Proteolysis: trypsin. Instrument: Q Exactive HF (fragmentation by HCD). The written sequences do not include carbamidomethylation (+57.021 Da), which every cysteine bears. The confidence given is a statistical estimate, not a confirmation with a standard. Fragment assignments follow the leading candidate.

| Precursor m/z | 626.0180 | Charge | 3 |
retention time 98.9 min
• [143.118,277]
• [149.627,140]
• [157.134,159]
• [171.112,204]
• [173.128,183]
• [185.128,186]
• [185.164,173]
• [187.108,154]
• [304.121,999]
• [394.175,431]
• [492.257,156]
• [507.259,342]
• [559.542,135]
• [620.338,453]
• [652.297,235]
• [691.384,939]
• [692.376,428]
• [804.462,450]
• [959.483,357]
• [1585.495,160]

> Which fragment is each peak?
394.175 → y3
507.259 → y4
620.338 → y5
691.384 → y6
804.462 → y7
187.108 → b2
492.257 → b5
959.483 → b9
157.134 → internal IA-CO
185.128 → internal IA

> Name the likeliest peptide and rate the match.
- VSPHAPLQELIAIICSK, 99%

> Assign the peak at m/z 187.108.
Ion b2 is the peak at m/z 187.108: the first 2 residues (VS), charge 1+.